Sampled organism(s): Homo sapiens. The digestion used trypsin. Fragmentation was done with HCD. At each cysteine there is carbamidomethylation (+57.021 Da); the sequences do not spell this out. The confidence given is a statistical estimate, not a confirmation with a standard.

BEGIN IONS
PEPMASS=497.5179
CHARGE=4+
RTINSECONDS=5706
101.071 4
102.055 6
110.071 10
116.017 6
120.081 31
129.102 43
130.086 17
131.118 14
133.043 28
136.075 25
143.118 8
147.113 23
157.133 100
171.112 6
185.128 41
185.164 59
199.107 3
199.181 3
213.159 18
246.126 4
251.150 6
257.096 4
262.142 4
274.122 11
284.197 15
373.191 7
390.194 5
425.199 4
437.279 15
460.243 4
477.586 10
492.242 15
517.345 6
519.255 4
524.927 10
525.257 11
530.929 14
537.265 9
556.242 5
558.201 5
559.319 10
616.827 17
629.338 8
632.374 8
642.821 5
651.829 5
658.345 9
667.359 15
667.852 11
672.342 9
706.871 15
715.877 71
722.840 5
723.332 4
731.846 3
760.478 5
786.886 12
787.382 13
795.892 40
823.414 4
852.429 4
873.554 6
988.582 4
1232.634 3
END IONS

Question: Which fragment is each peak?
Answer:
  147.113 y1+ +K
  517.345 y4+ +RTI
  632.374 y5+ +D
  873.554 y7+ +LK
  437.279 y7++
  988.582 y8+ +D
  559.319 y9++ +E
  1232.634 y10+ +D
  616.827 y10++
  667.359 y11++ +T
  715.877 y12++ +P
  477.586 y12+++
  795.892 y13++ +C
  530.929 y13+++
  852.429 y14++ +I
  185.128 b2+ +AI
  284.197 b3+ +V
  129.102 y1-H2O+
  130.086 y1-NH3+
  658.345 y11-H2O++
  706.871 y12-H2O++
  786.886 y13-H2O++
  787.382 y13-NH3++
  157.133 a2+
  171.112 internal PT-CO
  185.164 internal IV-CO
  199.107 internal PT
  213.159 internal IV
  246.126 internal IC-CO
  274.122 internal IC
  373.191 internal VIC
  558.201 internal PTDED
  102.055 immonium E
  133.043 immonium C(cam)

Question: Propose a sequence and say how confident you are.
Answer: AIVICPTDEDLKDRTIK 99%

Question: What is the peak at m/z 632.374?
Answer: The m/z 632.374 peak is y5+, meaning the last 5 residues (DRTIK), charge 1+.

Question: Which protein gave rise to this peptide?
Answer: Heterogeneous nuclear ribonucleoprotein U-like protein 1 (HNRNPUL1, Q9BUJ2), residues 528 to 544.

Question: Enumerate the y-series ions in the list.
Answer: y1, y4, y5, y7, y8, y9, y10, y11, y12, y13 and y14.

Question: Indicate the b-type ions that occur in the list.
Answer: b2 and b3.